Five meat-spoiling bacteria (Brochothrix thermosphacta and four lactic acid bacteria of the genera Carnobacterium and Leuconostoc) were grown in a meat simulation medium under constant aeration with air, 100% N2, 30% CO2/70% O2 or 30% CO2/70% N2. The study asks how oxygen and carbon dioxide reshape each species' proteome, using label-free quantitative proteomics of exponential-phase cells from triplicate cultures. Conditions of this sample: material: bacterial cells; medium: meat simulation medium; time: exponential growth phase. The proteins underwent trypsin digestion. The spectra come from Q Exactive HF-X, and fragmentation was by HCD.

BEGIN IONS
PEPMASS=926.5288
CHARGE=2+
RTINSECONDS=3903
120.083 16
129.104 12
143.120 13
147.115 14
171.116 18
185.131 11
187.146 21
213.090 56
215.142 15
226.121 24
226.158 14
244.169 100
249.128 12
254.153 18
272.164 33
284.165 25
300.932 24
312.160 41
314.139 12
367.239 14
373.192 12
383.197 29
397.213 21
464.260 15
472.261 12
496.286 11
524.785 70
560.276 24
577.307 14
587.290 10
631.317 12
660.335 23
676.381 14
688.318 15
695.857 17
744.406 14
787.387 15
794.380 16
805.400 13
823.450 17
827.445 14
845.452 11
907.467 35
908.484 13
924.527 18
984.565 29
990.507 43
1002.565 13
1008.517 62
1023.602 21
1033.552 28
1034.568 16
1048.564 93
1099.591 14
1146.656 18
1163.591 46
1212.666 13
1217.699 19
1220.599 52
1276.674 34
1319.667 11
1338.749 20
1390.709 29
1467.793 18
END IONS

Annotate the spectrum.
120.083 = F immonium | 129.104 = y1-H2O | 143.120 = a2 | 147.115 = y1 | 171.116 = b2 | 226.158 = y2-H2O | 244.169 = y2 | 254.153 = b3-H2O | 272.164 = b3 | 367.239 = b4-H2O | 464.260 = y4 | 496.286 = b5-H2O | 924.527 = y8 | 1023.602 = y9 | 1338.749 = y12 | 1467.793 = y13

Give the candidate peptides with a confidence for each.
AVTIESDIVFTIVGYPK - 90%
Likely co-fragmented peptide: YPLADYALTPDVAIIDPQFVM[Oxidation]SVPK (3+, m/z 927.16): 560.276 = b5 | 577.307 = y5 | 676.381 = y6 | 794.380 = b7 | 823.450 = y7 | 907.467 = b8 | 1008.517 = b9 | 1048.564 = y9 | 1163.591 = y10 | 1220.599 = b11 | 1276.674 = y11 | 1319.667 = b12 | 1390.709 = b13